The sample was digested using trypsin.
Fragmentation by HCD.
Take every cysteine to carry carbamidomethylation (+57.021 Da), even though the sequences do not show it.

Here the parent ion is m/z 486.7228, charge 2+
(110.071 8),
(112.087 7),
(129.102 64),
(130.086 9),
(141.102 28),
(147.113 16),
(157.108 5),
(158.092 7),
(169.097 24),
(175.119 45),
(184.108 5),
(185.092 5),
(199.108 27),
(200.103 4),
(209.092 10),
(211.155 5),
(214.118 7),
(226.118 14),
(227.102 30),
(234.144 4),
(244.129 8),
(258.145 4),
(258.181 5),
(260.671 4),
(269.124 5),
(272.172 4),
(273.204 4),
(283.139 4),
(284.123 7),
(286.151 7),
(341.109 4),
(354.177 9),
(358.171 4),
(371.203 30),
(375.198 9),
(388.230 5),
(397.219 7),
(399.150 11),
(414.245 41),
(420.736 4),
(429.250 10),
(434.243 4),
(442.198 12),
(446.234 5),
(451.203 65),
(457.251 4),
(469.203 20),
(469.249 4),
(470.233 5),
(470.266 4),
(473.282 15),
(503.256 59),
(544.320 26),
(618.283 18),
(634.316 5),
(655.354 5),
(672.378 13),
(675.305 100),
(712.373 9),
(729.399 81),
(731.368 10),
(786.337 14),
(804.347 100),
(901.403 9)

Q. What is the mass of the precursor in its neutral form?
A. It comes to 971.431 Da, via (m/z − 1.00728) × 2.

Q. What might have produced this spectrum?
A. APEGN(+0.98)GAAER (confidence 99%)

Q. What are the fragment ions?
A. {"175.119": "y1", "375.198": "y3", "446.234": "y4", "503.256": "y5", "618.283": "y6", "675.305": "y7", "804.347": "y8", "901.403": "y9", "451.203": "y9(2+)", "169.097": "b2", "157.108": "y1-H2O", "158.092": "y1-NH3", "286.151": "y2-H2O", "358.171": "y3-NH3", "786.337": "y8-H2O", "442.198": "y9-H2O(2+)", "141.102": "a2", "199.108": "PE-CO internal", "200.103": "GAA internal", "209.092": "PE-H2O internal", "227.102": "PE internal", "284.123": "PEG internal", "399.150": "PEGN(+0.98) internal", "112.087": "imm(R-NH3)"}